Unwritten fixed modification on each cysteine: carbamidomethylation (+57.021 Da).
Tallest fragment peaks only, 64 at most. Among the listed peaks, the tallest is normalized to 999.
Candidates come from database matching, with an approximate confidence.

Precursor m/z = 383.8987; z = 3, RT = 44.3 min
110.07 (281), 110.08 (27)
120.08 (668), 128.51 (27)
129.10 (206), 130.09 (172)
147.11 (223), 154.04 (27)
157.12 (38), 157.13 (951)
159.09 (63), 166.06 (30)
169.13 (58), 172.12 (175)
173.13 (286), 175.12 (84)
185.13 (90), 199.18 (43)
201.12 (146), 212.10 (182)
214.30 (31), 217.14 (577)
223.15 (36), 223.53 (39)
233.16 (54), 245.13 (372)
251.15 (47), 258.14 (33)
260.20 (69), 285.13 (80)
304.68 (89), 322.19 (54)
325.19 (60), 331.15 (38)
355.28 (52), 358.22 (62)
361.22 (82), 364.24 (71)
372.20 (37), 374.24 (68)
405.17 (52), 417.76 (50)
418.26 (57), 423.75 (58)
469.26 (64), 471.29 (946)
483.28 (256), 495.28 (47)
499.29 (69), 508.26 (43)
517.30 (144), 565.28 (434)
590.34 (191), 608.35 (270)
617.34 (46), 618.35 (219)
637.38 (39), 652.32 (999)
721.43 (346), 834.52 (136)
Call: ALMLLHPNIK - near certain, 99%
Modifications: none | Calculated mass: 1148.6740 Da | Matched intensity: 44% | Protein: Phospholipase D2 (PLD2, O14939) | Species: Homo sapiens
Matched peaks: y1 = 147.11, y2 = 260.20, y3 = 374.24, y4 = 471.29, y5 = 608.35, y5(2+) = 304.68, y6 = 721.43, y6(2+) = 361.22, y7 = 834.52, y7(2+) = 417.76, y8(2+) = 483.28, b2 = 185.13, y1-H2O = 129.10, y1-NH3 = 130.09, a2 = 157.13, internal PNI = 325.19, internal LML = 358.22, internal LLH = 364.24, internal MLLH = 495.28, Imm-H = 110.07

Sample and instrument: The sample comes from Homo sapiens. The peptides result from digestion with trypsin. Method used for fragmentation: HCD.